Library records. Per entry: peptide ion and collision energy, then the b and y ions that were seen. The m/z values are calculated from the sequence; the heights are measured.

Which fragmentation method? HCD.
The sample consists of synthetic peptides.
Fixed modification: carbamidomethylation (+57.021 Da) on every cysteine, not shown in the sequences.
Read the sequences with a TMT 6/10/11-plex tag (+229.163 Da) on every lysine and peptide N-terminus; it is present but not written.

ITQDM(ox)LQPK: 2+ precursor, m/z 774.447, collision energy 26
(1205.640 17) y8
(1104.592 4) y7
(1075.566 42) b7
(976.534 5) y6
(947.507 10) b6
(861.507 19) y5
(834.423 6) b5
(714.471 6) y4
(687.387 43) b4
(603.323 2) y8++
(601.387 10) y3
(572.361 8) b3
(473.328 100) y2
(444.302 12) b2
(376.276 6) y1
(343.254 34) b1

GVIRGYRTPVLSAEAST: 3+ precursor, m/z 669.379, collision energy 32
(944.036 16) b16++
(900.520 42) b15++
(865.002 95) b14++
(800.480 16) b13++
(764.962 16) b12++
(721.446 11) b11++
(664.904 16) b10++
(615.369 26) b9++
(516.319 16) b7++
(328.226 32) b4++
(278.135 5) y3
(207.098 100) y2
(120.066 79) y1

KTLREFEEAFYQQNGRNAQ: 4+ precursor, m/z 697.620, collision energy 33
(1078.502 8) y9
(1001.046 10) b12++
(937.017 20) b11++
(915.439 18) y8
(881.134 6) b18+++
(857.455 10) b17+++
(855.485 97) b10++
(819.441 3) b16+++
(787.381 49) y7
(781.951 100) b9++
(746.432 36) b8++
(710.386 7) b13+++
(681.911 8) b7++
(667.700 23) b12+++
(659.322 41) y6
(625.014 19) b11+++
(587.428 2) b1
(570.659 50) b10+++
(545.279 23) y5
(543.855 2) b5++
(539.755 3) y9++
(521.636 46) b9+++
(497.957 19) b8+++
(488.258 1) y4
(454.943 4) b7+++
(294.218 3) b1++
(218.114 4) y2
(147.076 27) y1

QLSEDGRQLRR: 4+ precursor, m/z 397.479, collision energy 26
(802.414 28) b5
(687.387 6) b4
(615.339 4) y10++
(558.797 8) y9++
(558.345 5) b3
(515.281 6) y8++
(471.598 7) b10+++
(471.313 13) b2
(450.760 6) y7++
(410.562 2) y10+++
(372.867 4) y9+++
(358.229 25) b1
(343.856 2) y8+++
(300.842 19) y7+++
(262.500 100) y6+++
(175.119 8) y1

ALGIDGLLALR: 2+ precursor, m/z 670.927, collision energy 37
(1166.735 8) b10
(1053.651 21) b9
(1040.646 26) y10
(982.613 18) b8
(927.562 29) y9
(870.541 16) y8
(869.529 47) b7
(757.457 18) y7
(756.445 34) b6
(699.424 53) b5
(642.430 100) y6
(585.408 3) y5
(584.397 11) b4
(472.324 5) y4
(471.313 16) b3
(414.291 21) b2
(359.240 5) y3
(301.207 42) b1
(288.203 5) y2
(175.119 42) y1

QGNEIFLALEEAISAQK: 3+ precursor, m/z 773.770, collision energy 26
(1544.816 3) b12
(1473.779 2) b11
(1344.736 3) b10
(1217.694 7) y9
(1215.693 17) b9
(1104.610 15) y8
(1102.609 35) b8
(1031.572 23) b7
(975.567 11) y7
(918.488 19) b6
(846.525 15) y6
(775.488 34) y5
(774.945 7) y12++
(771.420 15) b5
(662.403 100) y4
(658.336 4) b4
(609.351 16) y9++
(575.371 57) y3
(552.809 21) y8++
(504.334 66) y2
(388.247 3) y5++
(376.276 35) y1
(120.081 3) imm F

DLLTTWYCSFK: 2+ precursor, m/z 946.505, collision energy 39
(1321.645 11) y8
(1220.597 11) y7
(1119.549 17) y6
(933.470 17) y5
(773.461 25) b5
(770.407 26) y4
(672.413 23) b4
(610.376 17) y3
(571.365 46) b3
(523.344 14) y2
(458.281 59) b2
(376.276 62) y1
(345.197 100) b1

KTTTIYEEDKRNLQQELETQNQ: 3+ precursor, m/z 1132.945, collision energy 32
(1539.831 37) b9
(1454.305 27) b18++
(1424.804 9) b8
(1389.784 9) b17++
(1333.242 19) b16++
(1295.761 6) b7
(1268.721 7) b15++
(1204.691 18) b14++
(1140.662 10) b13++
(1027.099 12) b11++
(987.016 9) y14++
(949.048 6) b10++
(929.503 100) y13++
(648.384 5) b7++
(587.428 11) b1
(583.863 7) b6++
(490.226 9) y4
(389.178 8) y3
(261.119 22) y2
(147.076 9) y1

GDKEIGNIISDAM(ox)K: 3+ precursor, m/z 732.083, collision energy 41
(1285.752 1) b8
(1172.668 6) b7
(1058.625 1) b6
(1001.603 2) b5
(909.491 1) y6
(888.519 4) b4
(836.470 2) b12++
(800.951 8) b11++
(796.407 3) y5
(759.477 1) b3
(743.438 3) b10++
(709.375 1) y4
(699.922 7) b9++
(643.379 24) b8++
(594.348 4) y3
(586.837 100) b7++
(529.816 15) b6++
(523.311 2) y2
(501.305 8) b5++
(444.763 25) b4++
(402.219 16) b2
(380.242 3) b3++
(376.276 21) y1
(287.192 2) b1

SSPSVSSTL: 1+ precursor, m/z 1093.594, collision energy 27
(962.499 52) b8
(861.452 38) b7
(777.399 21) y8
(774.419 55) b6
(690.367 39) y7
(687.387 100) b5
(588.319 25) b4
(506.282 1) y5
(501.287 2) b3
(404.234 74) b2
(317.202 18) b1

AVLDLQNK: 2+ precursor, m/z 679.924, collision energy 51
(741.471 2) b5
(731.461 1) y4
(628.387 39) b4
(618.377 2) y3
(513.360 10) b3
(490.319 7) y2
(400.276 38) b2
(376.276 9) y1
(301.207 100) b1

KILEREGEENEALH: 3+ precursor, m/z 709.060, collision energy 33
(985.552 31) b13++
(942.639 1) b4
(929.010 54) b12++
(893.491 35) b11++
(828.970 7) b10++
(771.948 4) b9++
(707.427 4) b8++
(614.395 2) b6++
(549.874 1) b5++
(340.198 3) y3
(269.161 13) y2
(156.077 100) y1

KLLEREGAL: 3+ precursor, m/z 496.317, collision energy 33
(900.515 33) y8
(787.431 33) y7
(674.347 33) y6
(545.304 33) y5
(471.823 83) b4++
(407.302 67) b3++
(350.760 50) b2++
(294.218 67) b1++
(203.139 33) y2
(132.102 100) y1